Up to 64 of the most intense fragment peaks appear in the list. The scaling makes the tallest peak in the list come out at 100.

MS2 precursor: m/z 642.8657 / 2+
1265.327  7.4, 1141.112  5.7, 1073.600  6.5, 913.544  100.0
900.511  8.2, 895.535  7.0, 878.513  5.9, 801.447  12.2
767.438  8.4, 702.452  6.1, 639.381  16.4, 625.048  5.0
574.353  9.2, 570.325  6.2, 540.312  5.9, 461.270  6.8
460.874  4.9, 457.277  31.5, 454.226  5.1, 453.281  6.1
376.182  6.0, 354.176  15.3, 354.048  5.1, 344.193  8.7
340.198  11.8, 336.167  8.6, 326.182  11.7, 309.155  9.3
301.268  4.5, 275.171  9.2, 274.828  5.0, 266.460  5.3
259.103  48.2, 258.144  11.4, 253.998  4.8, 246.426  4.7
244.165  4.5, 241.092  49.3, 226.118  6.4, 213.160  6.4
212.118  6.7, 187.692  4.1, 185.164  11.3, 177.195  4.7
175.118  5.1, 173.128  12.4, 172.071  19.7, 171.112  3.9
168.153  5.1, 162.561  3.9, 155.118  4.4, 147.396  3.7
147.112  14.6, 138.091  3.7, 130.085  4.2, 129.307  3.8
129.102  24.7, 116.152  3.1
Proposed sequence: GNSIPNKISVQK (confident, 99%)
PTMs: none | Molecular formula: C55H97N17O18 | From protein: AAA ATPase (Fjoh_4877, A5FA88) | Residues: 337-348 | Taxon: Flavobacterium johnsoniae | Residues whose order the peaks leave open: G1-N2, P5-N6, S9-V10
Annotated peaks:
* 129.102 = y1-H2O
* 130.085 = y1-NH3
* 147.112 = y1
* 172.071 = b2
* 241.092 = b3-H2O
* 258.144 = y2-NH3
* 259.103 = b3
* 275.171 = y2
* 340.198 = internal PNK
* 354.176 = b4-H2O
* 453.281 = internal IPNK
* 457.277 = y8^2
* 461.270 = y4
* 540.312 = internal PNKIS
* 574.353 = y5
* 639.381 = internal PNKISV
* 702.452 = y6
* 895.535 = y8-H2O
* 913.544 = y8

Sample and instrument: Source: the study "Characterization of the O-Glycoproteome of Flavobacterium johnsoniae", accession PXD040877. Taxon: Flavobacterium johnsoniae UW101. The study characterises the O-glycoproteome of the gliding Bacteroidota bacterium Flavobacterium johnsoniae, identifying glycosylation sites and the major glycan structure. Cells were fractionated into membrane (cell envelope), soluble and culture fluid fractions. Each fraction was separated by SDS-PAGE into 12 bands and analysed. Conditions of this sample: strain: UW101; extract: SDS-PAGE gel bands, trypsin digest. The protease used was trypsin. Data were collected on Orbitrap Fusion Lumos.